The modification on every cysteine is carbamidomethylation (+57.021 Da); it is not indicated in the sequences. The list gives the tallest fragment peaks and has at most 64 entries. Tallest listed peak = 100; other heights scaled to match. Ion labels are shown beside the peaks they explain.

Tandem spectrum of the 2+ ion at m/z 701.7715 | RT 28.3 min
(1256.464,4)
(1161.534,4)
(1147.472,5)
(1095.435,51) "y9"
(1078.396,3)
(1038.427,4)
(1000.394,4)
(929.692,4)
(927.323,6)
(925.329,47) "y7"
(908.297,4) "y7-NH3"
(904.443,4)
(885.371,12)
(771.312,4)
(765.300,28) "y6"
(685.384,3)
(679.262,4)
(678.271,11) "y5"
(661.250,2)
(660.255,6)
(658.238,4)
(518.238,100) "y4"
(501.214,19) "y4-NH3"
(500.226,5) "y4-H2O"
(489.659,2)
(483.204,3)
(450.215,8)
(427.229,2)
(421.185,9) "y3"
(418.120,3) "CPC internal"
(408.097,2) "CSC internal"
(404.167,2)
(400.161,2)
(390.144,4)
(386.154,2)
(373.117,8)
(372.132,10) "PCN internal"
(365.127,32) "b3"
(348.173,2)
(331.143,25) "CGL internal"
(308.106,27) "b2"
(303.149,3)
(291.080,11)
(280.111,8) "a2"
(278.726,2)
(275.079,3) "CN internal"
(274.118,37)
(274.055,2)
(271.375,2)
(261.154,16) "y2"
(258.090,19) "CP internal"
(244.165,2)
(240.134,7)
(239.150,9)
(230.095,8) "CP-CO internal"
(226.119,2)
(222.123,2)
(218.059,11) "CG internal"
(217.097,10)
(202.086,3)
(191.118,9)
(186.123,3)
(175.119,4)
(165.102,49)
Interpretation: FCGLCSCPCNK - confident
Chemical formula: C55H87N17O18S4; Calculated mass: 1401.5298 Da; Mass error: -1.0 ppm; Intensity explained: 62%; Bond coverage: 8 of 10; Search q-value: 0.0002; Measured neutral mass: 1401.528 Da

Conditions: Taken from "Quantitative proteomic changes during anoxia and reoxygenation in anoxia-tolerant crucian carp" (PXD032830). Conditions of this sample: organism: Carassius carassius. Protease: trypsin. Run on Q Exactive.